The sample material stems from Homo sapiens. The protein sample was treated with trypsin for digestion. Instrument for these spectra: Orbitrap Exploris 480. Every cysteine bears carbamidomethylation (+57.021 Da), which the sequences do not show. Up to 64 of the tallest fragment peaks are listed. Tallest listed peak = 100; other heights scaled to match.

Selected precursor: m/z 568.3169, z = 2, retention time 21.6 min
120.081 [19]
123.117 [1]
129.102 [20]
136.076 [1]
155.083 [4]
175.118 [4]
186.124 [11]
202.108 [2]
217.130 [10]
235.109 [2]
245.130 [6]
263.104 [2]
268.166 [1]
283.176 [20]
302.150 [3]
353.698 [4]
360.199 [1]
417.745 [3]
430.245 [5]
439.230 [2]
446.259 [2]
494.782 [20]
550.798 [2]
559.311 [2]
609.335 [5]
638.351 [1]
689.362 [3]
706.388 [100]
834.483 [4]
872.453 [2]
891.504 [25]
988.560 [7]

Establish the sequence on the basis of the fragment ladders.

Precursor: m/z 568.3169; charge: 2+; neutral mass: 1134.619 Da.

y series, C-terminal residue first, counted from water plus a proton (19.018):
y1 175.118: +156.100 = R
y3 439.230: +264.112 = a gap that may be T + Y (this step gives no order)
y5 609.335: +170.105 = a gap that may be A + V, or G + L/I (this step gives no order)
y6 706.388: +97.053 = P
y7 834.483: +128.095 = K
y8 891.504: +57.021 = G
y9 988.560: +97.056 = P
Interval from the last y ion to the full peptide (MH+): 147.07 = F

Stepping through the b ions from the N-terminus, beginning from a proton (1.007):
b2 245.130: +244.123 = a gap that may be F + P, or L/I + M (this step gives no order)
b3 302.150: +57.020 = G
b4 430.245: +128.095 = K

So far the sequence reads FPGKP(170.105 Da)(264.112 Da)R, with masses in place of the unread parts.

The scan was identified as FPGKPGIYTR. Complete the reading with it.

170.105: GI, 170.106 by calculation
264.112: YT, 264.111 by calculation
Whole peptide: calculated 1134.619 Da, measured 1134.619.

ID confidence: 99%
Explained peaks:
175.12,y1
439.23,y3
609.34,y5
706.39,y6
353.70,y6 2+
834.48,y7
417.75,y7 2+
891.50,y8
446.26,y8 2+
988.56,y9
494.78,y9 2+
245.13,b2
302.15,b3
430.25,b4
689.36,y6-NH3
559.31,precursor-H2O 2+
155.08,internal PG
186.12,internal GK
268.17,internal PGI
283.18,internal PGK
120.08,immonium F
136.08,immonium Y